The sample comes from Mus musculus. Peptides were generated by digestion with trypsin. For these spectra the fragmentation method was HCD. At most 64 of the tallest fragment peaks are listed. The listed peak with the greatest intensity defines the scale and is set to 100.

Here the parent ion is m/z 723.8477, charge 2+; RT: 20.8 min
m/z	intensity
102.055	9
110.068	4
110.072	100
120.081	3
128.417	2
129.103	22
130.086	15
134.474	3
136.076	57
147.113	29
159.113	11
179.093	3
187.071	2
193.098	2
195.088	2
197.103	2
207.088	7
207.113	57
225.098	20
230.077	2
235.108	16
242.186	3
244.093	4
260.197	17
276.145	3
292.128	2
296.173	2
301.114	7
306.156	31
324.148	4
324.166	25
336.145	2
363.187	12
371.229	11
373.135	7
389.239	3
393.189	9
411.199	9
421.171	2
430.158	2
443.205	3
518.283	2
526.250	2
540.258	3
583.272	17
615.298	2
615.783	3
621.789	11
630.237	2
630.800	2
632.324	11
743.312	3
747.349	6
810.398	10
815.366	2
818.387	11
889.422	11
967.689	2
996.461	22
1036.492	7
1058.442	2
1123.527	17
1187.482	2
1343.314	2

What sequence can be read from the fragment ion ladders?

Converting the precursor at m/z 723.8477 (2+) to neutral mass gives 1445.681 Da.

y series, read from the C-terminus, starting from water plus a proton (19.018):
y1 147.113: +128.095 = K
y2 260.197: +113.084 = L/I
y3 389.239: +129.042 = E
y4 518.283: +129.044 = E
y5 632.324: +114.041 = N
y6 747.349: +115.025 = D
y7 818.387: +71.038 = A
y8 889.422: +71.035 = A
y9 1036.492: +147.070 = F
y10 1123.527: +87.035 = S
Delta mass, final y ion to intact peptide (MH+): 323.16 = an open gap

b series from the N-terminal end, starting value H+ (1.007):
b? 324.166: +323.159 = an open gap
b? 411.199: +87.033 = S
b? 815.366: +404.167 = an open gap
b? 1058.442: +243.076 = a mass that would fit D + Q, or E + N
b? 1187.482: +129.040 = E
From the last b ion up to MH+ less water: 241.20 = a mass that would fit K + L/I

Partial sequence: <323.159>SFAADNEELK. Leu and Ile weigh the same, so both are written L.

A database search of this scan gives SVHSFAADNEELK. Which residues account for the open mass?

323.159: SVH, 323.159 by calculation
Whole peptide: calculated 1445.679 Da, measured 1445.681.

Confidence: 99%
Annotation:
102.055	imm. E
110.072	imm. H
120.081	imm. F
129.103	y1-H2O
130.086	y1-NH3
147.113	y1
159.113	a2
187.071	int. AD
197.103	int. HS-CO
207.088	int. HS-H2O
207.113	int. SF-CO
225.098	int. HS
230.077	int. DN
235.108	int. SF
242.186	y2-H2O
244.093	int. NE
260.197	y2
296.173	a3
301.114	int. ADN
306.156	b3-H2O
324.166	b3
371.229	y3-H2O
373.135	int. NEE
389.239	y3
393.189	b4-H2O
411.199	b4
430.158	int. ADNE
443.205	int. HSFA
518.283	y4
540.258	b5-H2O
615.298	y5-NH3
621.789	y11-H2O 2+
630.800	y11 2+
632.324	y5
747.349	y6
815.366	b8
818.387	y7
889.422	y8
1036.492	y9
1058.442	b10
1123.527	y10
1187.482	b11